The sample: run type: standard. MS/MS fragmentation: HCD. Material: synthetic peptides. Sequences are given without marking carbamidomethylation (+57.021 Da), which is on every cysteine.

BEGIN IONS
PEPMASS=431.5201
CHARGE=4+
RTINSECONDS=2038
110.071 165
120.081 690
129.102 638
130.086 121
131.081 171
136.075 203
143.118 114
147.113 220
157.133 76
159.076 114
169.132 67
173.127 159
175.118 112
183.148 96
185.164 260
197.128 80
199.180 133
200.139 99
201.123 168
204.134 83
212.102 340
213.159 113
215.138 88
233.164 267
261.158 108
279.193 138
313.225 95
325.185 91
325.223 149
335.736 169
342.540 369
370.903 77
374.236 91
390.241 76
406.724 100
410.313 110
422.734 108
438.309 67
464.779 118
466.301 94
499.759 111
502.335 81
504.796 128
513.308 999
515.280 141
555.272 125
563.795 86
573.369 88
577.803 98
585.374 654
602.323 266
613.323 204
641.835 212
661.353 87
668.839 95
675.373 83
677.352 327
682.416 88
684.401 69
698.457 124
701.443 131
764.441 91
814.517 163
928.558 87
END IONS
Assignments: Imm-F 120.08; y1-H2O 129.10; y1-NH3 130.09; y1 147.11; int PV-CO 169.13; int VI-CO 185.16; int PV 197.13; int AK 200.14; y2 204.13; int PN 212.10; int VI 213.16; a2 233.16; b2 261.16; int IPN 325.19; int KPV 325.22; y10+++ 342.54; y4 374.24; int LKPV 438.31; y9++ 464.78; y5 502.34; y10-NH3++ 504.80; y10++ 513.31; y6 573.37; b5 585.37; y7-NH3 684.40; b6 698.46; y8 814.52; y9 928.56
Likeliest peptide: FLKPVIPNIQAKGLGK (0.99)
Modifications: none
Calculated monoisotopic mass: 1722.0556 Da
Precursor error: -2.5 ppm
Bonds covered: 10 of 15